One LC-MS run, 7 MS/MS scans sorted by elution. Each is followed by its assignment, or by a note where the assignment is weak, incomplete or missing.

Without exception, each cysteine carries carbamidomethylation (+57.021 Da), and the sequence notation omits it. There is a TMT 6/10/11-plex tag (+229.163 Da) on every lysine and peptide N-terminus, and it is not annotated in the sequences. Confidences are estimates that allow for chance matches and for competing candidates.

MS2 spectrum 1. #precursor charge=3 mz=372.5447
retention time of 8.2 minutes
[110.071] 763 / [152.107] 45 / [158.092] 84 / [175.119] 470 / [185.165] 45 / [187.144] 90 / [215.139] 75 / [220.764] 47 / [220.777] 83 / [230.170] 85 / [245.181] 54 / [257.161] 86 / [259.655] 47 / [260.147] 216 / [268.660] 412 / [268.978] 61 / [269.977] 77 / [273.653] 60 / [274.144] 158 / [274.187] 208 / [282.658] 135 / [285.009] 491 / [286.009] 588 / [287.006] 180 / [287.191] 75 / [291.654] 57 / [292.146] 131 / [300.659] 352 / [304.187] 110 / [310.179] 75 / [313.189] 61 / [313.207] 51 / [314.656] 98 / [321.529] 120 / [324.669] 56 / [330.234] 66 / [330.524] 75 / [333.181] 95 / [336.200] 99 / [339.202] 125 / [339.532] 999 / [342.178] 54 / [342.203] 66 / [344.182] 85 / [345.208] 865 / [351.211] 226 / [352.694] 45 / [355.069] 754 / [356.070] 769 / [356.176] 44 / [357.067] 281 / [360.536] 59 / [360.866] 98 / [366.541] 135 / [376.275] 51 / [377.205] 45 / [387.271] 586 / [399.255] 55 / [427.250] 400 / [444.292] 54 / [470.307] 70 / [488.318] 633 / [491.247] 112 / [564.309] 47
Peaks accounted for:
immonium H 110.071
y1-17 158.092
y1 175.119
intact tag 230.170
y2-17 257.161
y2 274.187
y5-18^2 304.187
y5^2 313.189
b3^2 314.656
precursor-64^3 351.211
b4-18^2 356.176
precursor-18^3 366.541
b1 377.205
y3 387.271
b2-64 427.250
y4-18 470.307
y4 488.318
b2 491.247
b3-64 564.309
Rank 1: M(ox)NHTLVR
Confidence: very strong
Modified residues: oxidation on M1
Precursor neutral mass: 1114.612 Da

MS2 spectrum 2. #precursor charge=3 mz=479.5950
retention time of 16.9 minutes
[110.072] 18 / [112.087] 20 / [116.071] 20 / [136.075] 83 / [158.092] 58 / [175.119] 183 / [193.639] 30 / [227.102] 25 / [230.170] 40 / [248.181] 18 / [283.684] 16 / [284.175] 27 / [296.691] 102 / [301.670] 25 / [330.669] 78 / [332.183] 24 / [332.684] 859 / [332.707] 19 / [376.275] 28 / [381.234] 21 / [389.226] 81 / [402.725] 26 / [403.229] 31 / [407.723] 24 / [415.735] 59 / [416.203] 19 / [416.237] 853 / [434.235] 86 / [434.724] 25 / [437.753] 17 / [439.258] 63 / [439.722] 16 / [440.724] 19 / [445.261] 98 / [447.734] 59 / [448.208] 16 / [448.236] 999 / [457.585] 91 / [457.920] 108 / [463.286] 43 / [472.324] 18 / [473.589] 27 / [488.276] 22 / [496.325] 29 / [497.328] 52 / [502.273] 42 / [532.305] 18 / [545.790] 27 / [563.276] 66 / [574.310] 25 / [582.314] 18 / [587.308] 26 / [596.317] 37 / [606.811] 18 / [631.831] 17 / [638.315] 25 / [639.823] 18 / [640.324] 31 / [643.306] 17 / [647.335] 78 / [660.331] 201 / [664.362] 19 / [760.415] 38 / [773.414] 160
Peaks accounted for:
immonium R-17 112.087
immonium Y 136.075
y1-17 158.092
y1 175.119
b1^2 193.639
int PE 227.102
intact tag 230.170
y6^2 330.669
b3^2 332.684
b4^2 389.226
y4 434.235
b5^2 437.753
precursor-18^3 473.589
b6^2 502.273
b2-17 532.305
b7^2 545.790
y5 563.276
b8-18^2 587.308
b8^2 596.317
b9^2 631.831
y6-17 643.306
b3-17 647.335
y6 660.331
b3 664.362
b4-17 760.415
y7 773.414
Rank 1: RYDLPESTAR
Confidence: very strong
Modified residues: only the fixed ones
Precursor neutral mass: 1435.763 Da

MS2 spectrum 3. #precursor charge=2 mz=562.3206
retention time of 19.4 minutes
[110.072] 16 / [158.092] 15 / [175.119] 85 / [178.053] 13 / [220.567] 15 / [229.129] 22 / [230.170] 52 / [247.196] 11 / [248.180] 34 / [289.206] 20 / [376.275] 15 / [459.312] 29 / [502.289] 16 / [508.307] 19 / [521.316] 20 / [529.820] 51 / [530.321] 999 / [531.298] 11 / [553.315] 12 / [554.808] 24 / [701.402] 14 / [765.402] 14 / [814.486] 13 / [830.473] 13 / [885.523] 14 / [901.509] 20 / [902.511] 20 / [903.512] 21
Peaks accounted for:
y1-17 158.092
y1 175.119
y2-17 229.129
intact tag 230.170
a1 289.206
precursor-64^2 530.321
precursor-18^2 553.315
b5-64 701.402
b5 765.402
b6-64 814.486
b7-64 885.523
Rank 1: SM(ox)ISTLAR
Confidence: strong
Modified residues: oxidation on M2
Precursor neutral mass: 1122.627 Da

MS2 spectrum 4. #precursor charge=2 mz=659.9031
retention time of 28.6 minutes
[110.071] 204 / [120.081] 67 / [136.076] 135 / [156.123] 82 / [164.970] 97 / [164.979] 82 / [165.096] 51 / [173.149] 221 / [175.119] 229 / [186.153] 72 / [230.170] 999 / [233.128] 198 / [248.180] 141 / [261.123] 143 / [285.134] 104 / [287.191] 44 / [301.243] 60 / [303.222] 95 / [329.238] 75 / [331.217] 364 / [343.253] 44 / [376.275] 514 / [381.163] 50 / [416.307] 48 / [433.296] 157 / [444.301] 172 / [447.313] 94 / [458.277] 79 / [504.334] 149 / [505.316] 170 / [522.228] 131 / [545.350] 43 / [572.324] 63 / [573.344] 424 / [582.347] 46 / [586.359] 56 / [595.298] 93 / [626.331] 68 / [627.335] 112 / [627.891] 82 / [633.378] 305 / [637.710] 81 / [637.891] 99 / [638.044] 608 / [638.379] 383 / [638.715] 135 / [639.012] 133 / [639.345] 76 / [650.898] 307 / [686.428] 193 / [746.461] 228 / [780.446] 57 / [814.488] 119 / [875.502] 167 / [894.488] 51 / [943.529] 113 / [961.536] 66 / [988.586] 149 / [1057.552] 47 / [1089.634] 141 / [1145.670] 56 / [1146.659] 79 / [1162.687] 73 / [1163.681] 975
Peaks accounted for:
intact tag 230.170
a1 301.243
b1 329.238
y1 376.275
y2 433.296
b2 458.277
precursor-18^2 650.898
b7 943.529
Rank 1: VEVVTEGK
Confidence: moderate
Alternative assignments: TIEELQK (very weak)
Precursor neutral mass: 1317.792 Da

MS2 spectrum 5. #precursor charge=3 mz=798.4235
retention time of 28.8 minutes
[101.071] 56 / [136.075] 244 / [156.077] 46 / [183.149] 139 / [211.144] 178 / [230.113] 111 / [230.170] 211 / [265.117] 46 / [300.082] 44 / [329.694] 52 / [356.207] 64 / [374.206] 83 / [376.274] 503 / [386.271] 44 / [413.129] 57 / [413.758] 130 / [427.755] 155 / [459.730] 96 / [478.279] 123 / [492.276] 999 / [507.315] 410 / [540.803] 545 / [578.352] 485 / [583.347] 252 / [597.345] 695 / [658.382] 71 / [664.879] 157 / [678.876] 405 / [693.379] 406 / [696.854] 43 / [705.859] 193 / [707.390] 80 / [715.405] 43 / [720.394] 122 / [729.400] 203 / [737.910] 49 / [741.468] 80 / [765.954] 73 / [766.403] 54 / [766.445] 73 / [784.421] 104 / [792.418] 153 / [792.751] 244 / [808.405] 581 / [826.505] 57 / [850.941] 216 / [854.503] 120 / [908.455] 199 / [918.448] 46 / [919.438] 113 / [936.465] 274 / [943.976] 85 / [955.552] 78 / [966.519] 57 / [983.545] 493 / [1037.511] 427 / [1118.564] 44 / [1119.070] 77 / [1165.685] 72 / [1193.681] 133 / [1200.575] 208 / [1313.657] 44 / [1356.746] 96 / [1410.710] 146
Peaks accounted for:
immonium Q 101.071
immonium Y 136.075
int PL-28 183.149
int PL 211.144
int TQ 230.113
intact tag 230.170
int YT 265.117
b4^2 329.694
int PLY 374.206
y1 376.274
b1 386.271
b6^2 427.755
y6-18^2 459.730
b7^2 492.276
y2 507.315
b8^2 540.803
y3 578.352
b9^2 597.345
b4 658.382
b10^2 678.876
y4 693.379
y10-18^2 696.854
y10^2 705.859
b11-18^2 720.394
b11^2 729.400
b12-18^2 784.421
precursor-18^3 792.418
precursor-17^3 792.751
y5 808.405
a6 826.505
b13^2 850.941
b6 854.503
b14^2 908.455
y6-18 918.448
y6-17 919.438
y6 936.465
b15^2 943.976
a7 955.552
b7-17 966.519
b7 983.545
y7 1037.511
a9 1165.685
b9 1193.681
y8 1200.575
y9 1313.657
b10 1356.746
y10 1410.710
Rank 1: RGNTPVEPLYTQDDAMK
Confidence: very strong
Modified residues: only the fixed ones
Precursor neutral mass: 2392.249 Da

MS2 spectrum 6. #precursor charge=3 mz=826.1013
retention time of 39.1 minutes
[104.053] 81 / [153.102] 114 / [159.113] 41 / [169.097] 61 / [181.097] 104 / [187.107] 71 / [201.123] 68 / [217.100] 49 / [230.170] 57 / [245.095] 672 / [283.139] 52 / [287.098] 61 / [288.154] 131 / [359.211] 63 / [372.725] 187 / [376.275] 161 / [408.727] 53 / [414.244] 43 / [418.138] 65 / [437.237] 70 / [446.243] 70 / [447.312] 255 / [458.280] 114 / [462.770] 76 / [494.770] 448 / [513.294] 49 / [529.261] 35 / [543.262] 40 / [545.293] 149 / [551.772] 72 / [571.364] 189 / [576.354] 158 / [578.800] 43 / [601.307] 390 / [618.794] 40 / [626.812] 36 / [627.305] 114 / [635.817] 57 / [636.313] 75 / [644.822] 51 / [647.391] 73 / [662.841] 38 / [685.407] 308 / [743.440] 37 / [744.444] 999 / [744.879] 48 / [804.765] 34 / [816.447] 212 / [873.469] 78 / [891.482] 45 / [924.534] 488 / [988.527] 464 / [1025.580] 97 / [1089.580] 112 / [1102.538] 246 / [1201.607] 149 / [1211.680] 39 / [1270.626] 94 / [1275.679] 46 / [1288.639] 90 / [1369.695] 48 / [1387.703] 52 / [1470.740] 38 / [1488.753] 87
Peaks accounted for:
immonium M 104.053
int VS-28 159.113
int PA 169.097
int VS 187.107
int VT 201.123
int PM(ox)-28 217.100
intact tag 230.170
int PM(ox) 245.095
int GDN 287.098
int SVT 288.154
b1 359.211
y5^2 372.725
y1 376.275
y6-64^2 414.244
int NMGD 418.138
y6-18^2 437.237
y6^2 446.243
y2 447.312
b2 458.280
y7-64^2 462.770
y7^2 494.770
y8-64^2 513.294
y8^2 545.293
b3 571.364
y3 576.354
y4 647.391
b4 685.407
y5 744.444
precursor-64^3 804.765
b5 816.447
b6 873.469
y6 891.482
y7-64 924.534
y7 988.527
y8-64 1025.580
y8 1089.580
b8 1102.538
b9 1201.607
y10-64 1211.680
b10-18 1270.626
y10 1275.679
b10 1288.639
b11-18 1369.695
b11 1387.703
b12-18 1470.740
b12 1488.753
Rank 1: EVLNMGDNVSVTPM(ox)PAEAK
Confidence: very strong
Modified residues: oxidation on M14
Precursor neutral mass: 2475.282 Da

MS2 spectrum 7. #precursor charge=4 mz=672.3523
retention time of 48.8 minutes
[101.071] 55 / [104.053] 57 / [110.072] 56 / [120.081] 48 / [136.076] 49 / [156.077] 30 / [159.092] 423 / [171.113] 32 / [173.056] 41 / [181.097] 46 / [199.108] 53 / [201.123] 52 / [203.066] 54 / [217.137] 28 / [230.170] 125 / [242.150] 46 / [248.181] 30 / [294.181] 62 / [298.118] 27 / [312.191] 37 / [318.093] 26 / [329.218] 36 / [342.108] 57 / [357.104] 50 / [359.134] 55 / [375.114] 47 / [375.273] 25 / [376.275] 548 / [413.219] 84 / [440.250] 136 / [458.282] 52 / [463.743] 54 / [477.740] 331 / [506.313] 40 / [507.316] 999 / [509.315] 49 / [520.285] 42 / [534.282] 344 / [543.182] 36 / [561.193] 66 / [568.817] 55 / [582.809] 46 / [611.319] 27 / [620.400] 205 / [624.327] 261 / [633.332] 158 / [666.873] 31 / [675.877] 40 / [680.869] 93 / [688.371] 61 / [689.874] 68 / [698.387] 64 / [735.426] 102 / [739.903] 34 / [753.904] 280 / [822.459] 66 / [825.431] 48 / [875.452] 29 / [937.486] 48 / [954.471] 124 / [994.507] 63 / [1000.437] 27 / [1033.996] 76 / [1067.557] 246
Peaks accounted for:
immonium Q 101.071
immonium M 104.053
immonium H 110.072
immonium W 159.092
int PT-28 171.113
int GD 173.056
int PT-18 181.097
int PT 199.108
int DS 203.066
intact tag 230.170
int LQ 242.150
int LPT-18 294.181
int LPT 312.191
int DSD 318.093
int WGD 359.134
int GDSD 375.114
y1 376.275
b5^2 413.219
int PTLQ 440.250
b2 458.282
b6^2 477.740
y2 507.316
b7^2 534.282
b8^2 582.809
y3 620.400
b9-18^2 624.327
b9^2 633.332
b10-18^2 680.869
b4 688.371
b10^2 689.874
y4 735.426
b11^2 753.904
y5 822.459
b5 825.431
b13^2 875.452
y6 937.486
b6 954.471
y7 994.507
b16^2 1033.996
b7 1067.557
Rank 1: IDTEHELPTLQWGDSDIMK
Confidence: very strong
Modified residues: only the fixed ones
Precursor neutral mass: 2685.380 Da

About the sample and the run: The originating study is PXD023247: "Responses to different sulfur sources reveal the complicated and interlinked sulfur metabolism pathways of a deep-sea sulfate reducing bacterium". Derived from Oceanidesulfovibrio marinus. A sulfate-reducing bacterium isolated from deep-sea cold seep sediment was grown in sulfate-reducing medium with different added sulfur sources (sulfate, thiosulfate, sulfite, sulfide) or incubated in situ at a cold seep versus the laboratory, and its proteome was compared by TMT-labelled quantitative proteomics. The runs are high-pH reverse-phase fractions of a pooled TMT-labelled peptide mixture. Conditions of this sample: run type: fraction series; strain: CS1; material: cells. Digestion protease: trypsin. Run on Q Exactive Plus, fragmented with HCD.